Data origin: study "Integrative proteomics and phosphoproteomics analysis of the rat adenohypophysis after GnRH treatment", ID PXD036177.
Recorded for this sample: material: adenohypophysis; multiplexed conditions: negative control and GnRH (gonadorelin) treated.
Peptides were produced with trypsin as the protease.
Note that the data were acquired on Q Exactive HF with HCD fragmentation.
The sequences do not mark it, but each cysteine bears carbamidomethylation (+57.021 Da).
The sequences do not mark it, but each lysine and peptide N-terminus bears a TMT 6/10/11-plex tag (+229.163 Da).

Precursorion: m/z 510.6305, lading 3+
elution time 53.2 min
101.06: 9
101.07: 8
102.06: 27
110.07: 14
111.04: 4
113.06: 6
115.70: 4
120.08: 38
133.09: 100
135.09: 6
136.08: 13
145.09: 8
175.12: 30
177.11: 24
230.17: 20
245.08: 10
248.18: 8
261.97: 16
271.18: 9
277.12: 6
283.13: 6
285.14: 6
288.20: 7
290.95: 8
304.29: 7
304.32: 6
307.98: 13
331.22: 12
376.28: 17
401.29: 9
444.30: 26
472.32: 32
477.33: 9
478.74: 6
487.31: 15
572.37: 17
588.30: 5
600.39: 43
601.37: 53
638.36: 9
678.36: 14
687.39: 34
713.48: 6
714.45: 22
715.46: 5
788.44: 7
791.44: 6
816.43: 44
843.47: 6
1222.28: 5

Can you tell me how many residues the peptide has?
It has 11 residues.

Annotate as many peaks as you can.
* 175.12 = y1 +R
* 288.20 = y2 +L
* 401.29 = y3 +I
* 472.32 = y4 +A
* 601.37 = y5 +E
* 714.45 = y6 +I
* 331.22 = b1 +T
* 444.30 = b2 +L
* 572.37 = b3 +Q
* 687.39 = b4 +D
* 816.43 = b5 +E
* 271.18 = y2-NH3
* 788.44 = a5
* 101.07 = imm(Q)
* 102.06 = imm(E)
* 230.17 = tag ion

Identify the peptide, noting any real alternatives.
- TLQDEIEAILR - high, 99%

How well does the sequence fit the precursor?
m/z calculated: 510.6294. Resulting error: +2.2 ppm.